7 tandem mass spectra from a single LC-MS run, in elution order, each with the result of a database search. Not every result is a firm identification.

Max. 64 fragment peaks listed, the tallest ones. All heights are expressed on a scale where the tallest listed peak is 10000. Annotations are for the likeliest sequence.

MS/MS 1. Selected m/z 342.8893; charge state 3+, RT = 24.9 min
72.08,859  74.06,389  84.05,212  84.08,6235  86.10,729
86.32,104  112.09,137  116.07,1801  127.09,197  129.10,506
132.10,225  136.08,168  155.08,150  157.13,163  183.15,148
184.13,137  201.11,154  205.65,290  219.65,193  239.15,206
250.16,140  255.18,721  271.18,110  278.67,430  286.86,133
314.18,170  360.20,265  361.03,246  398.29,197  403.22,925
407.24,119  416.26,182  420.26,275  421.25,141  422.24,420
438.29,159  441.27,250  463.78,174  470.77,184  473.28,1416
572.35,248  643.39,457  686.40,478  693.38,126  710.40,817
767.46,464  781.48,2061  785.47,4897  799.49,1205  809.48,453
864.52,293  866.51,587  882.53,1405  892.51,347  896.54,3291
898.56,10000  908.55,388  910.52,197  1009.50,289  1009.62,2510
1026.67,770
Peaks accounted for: y(1) = 132.10 | y(3) = 416.26 | y(4) = 473.28 | y(5) = 572.35 | y(6) = 643.39 | y(7) = 799.49 | y(8) = 898.56 | y(2)-NH3 = 271.18 | y(8)-NH3^2 = 441.27 | b(3)-NH3^2 = 184.13 | b(4)-NH3 = 438.29 | b(4)-NH3^2 = 219.65 | immonium V = 72.08 | immonium Q-NH3 = 84.05 | immonium K-NH3 = 84.08 | immonium L/I = 86.10 | immonium R-NH3 = 112.09
Best match: KVRAVGQRL, 0.99
Formula: C44H83N17O11
Error: +0.3 ppm
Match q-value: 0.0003
Neutral mass: 1025.646 Da

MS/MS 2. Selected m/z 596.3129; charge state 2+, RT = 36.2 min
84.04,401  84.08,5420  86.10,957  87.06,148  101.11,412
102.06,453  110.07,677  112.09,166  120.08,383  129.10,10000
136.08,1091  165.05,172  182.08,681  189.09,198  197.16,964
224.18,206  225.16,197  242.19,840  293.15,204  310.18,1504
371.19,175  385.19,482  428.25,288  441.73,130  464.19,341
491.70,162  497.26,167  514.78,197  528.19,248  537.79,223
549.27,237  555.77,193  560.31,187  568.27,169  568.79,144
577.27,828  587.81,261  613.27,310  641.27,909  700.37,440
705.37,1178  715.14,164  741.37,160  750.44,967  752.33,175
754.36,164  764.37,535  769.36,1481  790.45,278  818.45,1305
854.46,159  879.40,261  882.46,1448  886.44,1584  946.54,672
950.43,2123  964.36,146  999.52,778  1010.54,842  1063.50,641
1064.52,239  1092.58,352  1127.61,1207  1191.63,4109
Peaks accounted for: y(1) = 182.08 | y(2) = 310.18 | y(4) = 560.31 | y(6) = 764.37 | y(7) = 879.40 | y(8) = 950.43 | b(2) = 242.19 | b(4) = 428.25 | b(7) = 769.36 | b(7)^2 = 385.19 | b(8) = 882.46 | b(8)^2 = 441.73 | b(9) = 1010.54 | y(2)-NH3 = 293.15 | y(8)-CH4SO = 886.44 | y(9)-CH4SO = 999.52 | b(2)-H2O = 224.18 | b(2)-NH3 = 225.16 | b(7)-CH4SO = 705.37 | b(7)-NH3 = 752.33 | b(8)-CH4SO = 818.45 | b(9)-CH4SO = 946.54 | b(9)-NH3^2 = 497.26 | a(1) = 101.11 | a(7) = 741.37 | a(8) = 854.46 | precursor-NH3^2 = 587.81 | immonium K-NH3 = 84.08 | immonium L/I = 86.10 | immonium H = 110.07 | immonium Y = 136.08
Best match: KIADM(ox)GHLKY, 0.99
Formula: C53H86N14O15S
Error: -0.4 ppm
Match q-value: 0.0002
Neutral mass: 1190.611 Da

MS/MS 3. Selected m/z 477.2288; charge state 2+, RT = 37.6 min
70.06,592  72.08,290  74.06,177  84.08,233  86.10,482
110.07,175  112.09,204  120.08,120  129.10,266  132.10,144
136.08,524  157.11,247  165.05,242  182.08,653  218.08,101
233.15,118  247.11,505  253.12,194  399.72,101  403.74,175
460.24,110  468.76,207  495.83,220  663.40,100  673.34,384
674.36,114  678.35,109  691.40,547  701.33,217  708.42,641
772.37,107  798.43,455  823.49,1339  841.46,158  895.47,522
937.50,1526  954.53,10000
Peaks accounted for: y(1) = 182.08 | y(2) = 253.12 | b(7) = 701.33 | b(8) = 772.37 | a(7) = 673.34 | immonium P = 70.06 | immonium V = 72.08 | immonium R-NH3 = 112.09 | immonium Y = 136.08
Best match: SGM(ox)RPGVAY, 0.60
Neutral mass: 952.443 Da

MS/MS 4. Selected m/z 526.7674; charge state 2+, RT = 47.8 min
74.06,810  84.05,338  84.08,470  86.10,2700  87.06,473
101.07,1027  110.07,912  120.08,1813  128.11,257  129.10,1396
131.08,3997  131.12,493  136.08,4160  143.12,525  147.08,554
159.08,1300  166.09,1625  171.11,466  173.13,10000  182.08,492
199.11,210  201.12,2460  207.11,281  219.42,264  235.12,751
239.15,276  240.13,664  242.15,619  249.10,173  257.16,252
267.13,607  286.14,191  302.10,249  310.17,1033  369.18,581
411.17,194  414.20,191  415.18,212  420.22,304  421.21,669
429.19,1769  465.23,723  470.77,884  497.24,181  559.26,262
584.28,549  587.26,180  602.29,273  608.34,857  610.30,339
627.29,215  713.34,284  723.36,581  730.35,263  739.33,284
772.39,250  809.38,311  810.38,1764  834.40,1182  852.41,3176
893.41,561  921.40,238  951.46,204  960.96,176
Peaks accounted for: y(1) = 182.08 | y(2) = 310.17 | y(5) = 608.34 | y(6) = 723.36 | y(7) = 852.41 | y(8) = 951.46 | b(2) = 201.12 | y(3)-H2O = 420.22 | y(3)-NH3 = 421.21 | y(7)-H2O = 834.40 | a(1) = 74.06 | a(2) = 173.13 | internal GL-CO = 143.12 | internal GL = 171.11 | internal LQ = 242.15 | internal QK = 257.16 | internal DGL = 286.14 | internal EDG = 302.10 | internal DGLQ = 414.20 | immonium E-H2O = 84.05 | immonium K-NH3 = 84.08 | immonium L/I = 86.10 | immonium Q = 101.07 | immonium Y = 136.08
Best match: TVEDGLQKY, 0.99
Formula: C46H73N11O17
Error: +1.6 ppm
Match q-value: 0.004
Neutral mass: 1051.520 Da

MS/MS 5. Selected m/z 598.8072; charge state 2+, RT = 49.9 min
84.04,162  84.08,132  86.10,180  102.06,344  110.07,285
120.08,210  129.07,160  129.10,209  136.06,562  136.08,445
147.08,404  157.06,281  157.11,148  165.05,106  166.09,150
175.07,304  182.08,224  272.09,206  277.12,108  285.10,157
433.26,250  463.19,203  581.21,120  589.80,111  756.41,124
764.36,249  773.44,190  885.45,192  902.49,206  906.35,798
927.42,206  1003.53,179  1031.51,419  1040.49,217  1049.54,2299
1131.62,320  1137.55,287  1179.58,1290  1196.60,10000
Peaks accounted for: y(1) = 166.09 | y(6) = 764.36 | y(7) = 927.42 | y(8) = 1040.49 | b(3) = 433.26 | b(6) = 773.44 | b(7) = 902.49 | b(8) = 1031.51 | y(2)-H2O = 277.12 | b(6)-NH3 = 756.41 | b(7)-NH3 = 885.45 | a(8) = 1003.53 | precursor-H2O^2 = 589.80 | precursor = 1196.60 | immonium E-H2O = 84.04 | immonium L/I = 86.10 | immonium E = 102.06 | immonium F = 120.08 | immonium Y = 136.08
Best match: RLYPSREEF, 0.90
Formula: C54H81N15O16
Error: +1.1 ppm
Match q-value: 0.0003
Neutral mass: 1195.600 Da

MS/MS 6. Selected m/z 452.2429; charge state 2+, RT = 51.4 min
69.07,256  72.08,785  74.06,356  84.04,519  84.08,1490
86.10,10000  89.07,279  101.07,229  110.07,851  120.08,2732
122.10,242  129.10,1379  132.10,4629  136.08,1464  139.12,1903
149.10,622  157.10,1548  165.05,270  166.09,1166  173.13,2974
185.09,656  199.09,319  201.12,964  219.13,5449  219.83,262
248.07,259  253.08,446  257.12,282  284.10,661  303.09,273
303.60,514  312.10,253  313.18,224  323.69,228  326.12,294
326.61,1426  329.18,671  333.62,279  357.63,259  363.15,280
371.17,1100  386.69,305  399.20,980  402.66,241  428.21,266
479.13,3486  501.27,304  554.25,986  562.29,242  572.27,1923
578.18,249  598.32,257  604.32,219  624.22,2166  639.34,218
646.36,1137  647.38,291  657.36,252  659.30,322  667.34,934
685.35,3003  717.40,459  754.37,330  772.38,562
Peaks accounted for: y(1) = 132.10 | y(2) = 219.13 | b(2) = 185.09 | b(3) = 313.18 | b(4) = 428.21 | b(6) = 572.27 | b(7) = 685.35 | b(8) = 772.38 | b(8)^2 = 386.69 | y(2)-H2O = 201.12 | b(6)-H2O = 554.25 | b(7)-H2O = 667.34 | b(8)-H2O = 754.37 | a(2) = 157.10 | a(7) = 657.36 | internal PKDGSI = 598.32 | immonium K-NH3 = 84.08 | immonium L/I = 86.10
Best match: SPKDGSISI, 0.95
Formula: C38H66N10O15
Error: +0.4 ppm
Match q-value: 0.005
Neutral mass: 902.471 Da

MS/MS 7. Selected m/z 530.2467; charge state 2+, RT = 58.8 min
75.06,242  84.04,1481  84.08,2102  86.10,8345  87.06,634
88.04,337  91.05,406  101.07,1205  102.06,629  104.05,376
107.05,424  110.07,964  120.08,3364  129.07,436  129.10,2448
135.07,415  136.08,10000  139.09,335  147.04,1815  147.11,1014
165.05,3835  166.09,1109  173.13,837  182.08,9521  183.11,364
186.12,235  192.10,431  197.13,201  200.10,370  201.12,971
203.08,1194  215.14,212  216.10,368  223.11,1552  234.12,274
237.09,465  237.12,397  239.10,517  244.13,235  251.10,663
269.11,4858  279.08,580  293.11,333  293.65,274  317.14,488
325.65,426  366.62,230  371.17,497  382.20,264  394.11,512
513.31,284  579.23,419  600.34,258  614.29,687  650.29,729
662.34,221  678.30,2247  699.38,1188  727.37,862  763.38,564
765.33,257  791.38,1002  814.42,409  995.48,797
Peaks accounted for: y(1) = 182.08 | y(2) = 269.11 | y(3) = 382.20 | b(2) = 279.08 | b(3) = 394.11 | b(5) = 579.23 | b(6) = 678.30 | b(7) = 791.38 | y(2)-H2O = 251.10 | b(8)-CH4SO = 814.42 | a(7) = 763.38 | internal LS-CO = 173.13 | internal LS-H2O = 183.11 | internal KG = 186.12 | internal LS = 201.12 | internal DK = 244.13 | immonium K-NH3 = 84.08 | immonium L/I = 86.10 | immonium D = 88.04 | immonium M = 104.05 | immonium Y = 136.08
Best match: M(ox)MDKGVLSY, 0.70 or MM(ox)DKGVLSY, 0.30
The doubt is over which residue is modified.
Neutral mass: 1058.479 Da

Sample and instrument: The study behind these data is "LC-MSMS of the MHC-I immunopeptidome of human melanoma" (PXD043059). Biological source: Homo sapiens. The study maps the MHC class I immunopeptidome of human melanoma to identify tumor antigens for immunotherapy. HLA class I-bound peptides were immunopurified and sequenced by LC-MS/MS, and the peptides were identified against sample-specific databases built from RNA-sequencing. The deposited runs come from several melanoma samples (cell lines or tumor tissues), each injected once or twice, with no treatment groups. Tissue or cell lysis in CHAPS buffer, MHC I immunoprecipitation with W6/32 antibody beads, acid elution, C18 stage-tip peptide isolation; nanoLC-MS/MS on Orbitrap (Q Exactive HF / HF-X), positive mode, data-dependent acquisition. The sample: extract: MHC class I immunoprecipitated peptides. Enzyme: none (no digestion step).